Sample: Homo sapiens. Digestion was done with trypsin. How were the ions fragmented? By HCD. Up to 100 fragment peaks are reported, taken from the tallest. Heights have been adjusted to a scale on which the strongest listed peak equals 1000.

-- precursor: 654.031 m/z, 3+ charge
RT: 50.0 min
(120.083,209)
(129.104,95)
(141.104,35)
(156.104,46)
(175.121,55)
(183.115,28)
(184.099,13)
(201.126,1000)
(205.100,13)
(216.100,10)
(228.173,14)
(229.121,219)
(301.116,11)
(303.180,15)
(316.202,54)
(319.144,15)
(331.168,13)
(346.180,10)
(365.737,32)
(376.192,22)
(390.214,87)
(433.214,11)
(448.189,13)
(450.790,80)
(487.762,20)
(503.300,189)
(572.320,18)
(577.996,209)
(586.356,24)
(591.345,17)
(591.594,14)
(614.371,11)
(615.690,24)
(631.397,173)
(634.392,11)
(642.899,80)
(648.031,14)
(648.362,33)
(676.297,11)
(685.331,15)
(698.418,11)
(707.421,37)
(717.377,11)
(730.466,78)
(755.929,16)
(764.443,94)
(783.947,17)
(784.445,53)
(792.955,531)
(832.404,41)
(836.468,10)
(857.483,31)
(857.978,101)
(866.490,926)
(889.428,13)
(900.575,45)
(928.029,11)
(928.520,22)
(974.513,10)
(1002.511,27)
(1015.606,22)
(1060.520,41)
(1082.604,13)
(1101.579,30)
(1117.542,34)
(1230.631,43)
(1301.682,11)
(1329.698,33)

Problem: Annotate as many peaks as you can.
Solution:
a2: 201.126
y15 2+: 866.490
y14 2+: 792.955
b2: 229.121
immonium F: 120.083
y15 3+: 577.996
y4: 503.300
y5: 631.397
y15-NH3 2+: 857.978
y13 2+: 764.443
y3: 390.214
y11 2+: 642.899
y8 2+: 450.790
y6: 730.466
y1: 175.121
y5 2+: 316.202
y14-NH3 2+: 784.445
y8: 900.575
b11: 1230.631
b9: 1060.520
y12 2+: 707.421
b10: 1117.542
b12: 1329.698
prec-NH3 3+: 648.362
y6 2+: 365.737
y15-H2O 2+: 857.483
y16 3+: 615.690
y10 2+: 586.356
b3: 376.192
y9: 1015.606
y14-H2O 2+: 783.947
y13-NH3 2+: 755.929
int. FGN: 319.144
y2: 303.180
int. VK: 228.173
prec-H2O 3+: 648.031
int. FG: 205.100
int. FGNE: 448.189
int. GNE: 301.116
y5-NH3: 614.371
y12-H2O 2+: 698.418
b4: 433.214
b6: 676.297
y11-NH3 2+: 634.392
int. SQ: 216.100

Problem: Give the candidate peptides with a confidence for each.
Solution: DIFGNEIRDGLVKLSQR (99%)